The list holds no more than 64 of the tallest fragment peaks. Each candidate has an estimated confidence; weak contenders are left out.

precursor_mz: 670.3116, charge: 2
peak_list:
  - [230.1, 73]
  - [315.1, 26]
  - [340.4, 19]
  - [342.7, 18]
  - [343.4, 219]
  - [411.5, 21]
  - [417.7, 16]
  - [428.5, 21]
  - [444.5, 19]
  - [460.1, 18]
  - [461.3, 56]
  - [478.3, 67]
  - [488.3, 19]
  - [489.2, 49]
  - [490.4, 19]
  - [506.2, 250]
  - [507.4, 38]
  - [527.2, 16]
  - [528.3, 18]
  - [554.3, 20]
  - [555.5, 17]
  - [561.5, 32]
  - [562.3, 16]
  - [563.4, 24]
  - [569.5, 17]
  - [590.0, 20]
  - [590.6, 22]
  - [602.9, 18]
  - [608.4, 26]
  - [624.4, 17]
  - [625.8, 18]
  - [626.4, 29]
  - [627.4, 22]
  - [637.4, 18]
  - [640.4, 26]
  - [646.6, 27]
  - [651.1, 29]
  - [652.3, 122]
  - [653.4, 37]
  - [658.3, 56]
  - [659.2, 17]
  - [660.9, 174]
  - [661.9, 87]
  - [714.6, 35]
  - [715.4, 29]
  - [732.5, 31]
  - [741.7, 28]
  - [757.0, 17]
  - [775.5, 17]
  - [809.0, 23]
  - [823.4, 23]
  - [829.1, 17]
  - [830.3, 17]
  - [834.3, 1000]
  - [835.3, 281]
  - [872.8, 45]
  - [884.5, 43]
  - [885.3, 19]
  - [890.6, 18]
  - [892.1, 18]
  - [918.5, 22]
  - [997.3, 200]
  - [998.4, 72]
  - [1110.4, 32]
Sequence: DNLYPEGEFQK
Estimated confidence: 0.99
Modifications: none
Elemental formula: C60H86N14O21
Monoisotopic mass: 1338.6092 Da
Precursor error: -0.4 ppm
Matched intensity: 66%
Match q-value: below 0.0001
Measured neutral mass: 1338.609 Da
Stretches of unproven order: D1-N2, P5-E6, G7-E8, F9-K11
Fragment ions: 834.3 = y7; 835.3 = y7 isotope; 506.2 = b4; 343.4 = b3; 997.3 = y8; 660.9 = precursor-H2O++; 230.1 = b2; 998.4 = y8 isotope; 478.3 = a4; 489.2 = b4-NH3; 507.4 = b4 isotope; 732.5 = b6; 608.4 = y5; 315.1 = a3; 918.5 = b8; 490.4 = b4-NH3 isotope

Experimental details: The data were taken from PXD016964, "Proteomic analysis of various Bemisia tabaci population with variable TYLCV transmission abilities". The sample was sourced from Bemisia tabaci. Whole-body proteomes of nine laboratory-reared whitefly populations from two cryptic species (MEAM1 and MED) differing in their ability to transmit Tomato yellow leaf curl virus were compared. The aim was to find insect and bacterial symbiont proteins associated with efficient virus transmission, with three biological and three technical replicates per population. The sample: material: whole adult insects; medium: cotton seedlings. Digestion enzyme: trypsin. For these measurements the instrument was LTQ Orbitrap Velos. Low-resolution MS/MS; allow 0.5 m/z on fragment masses.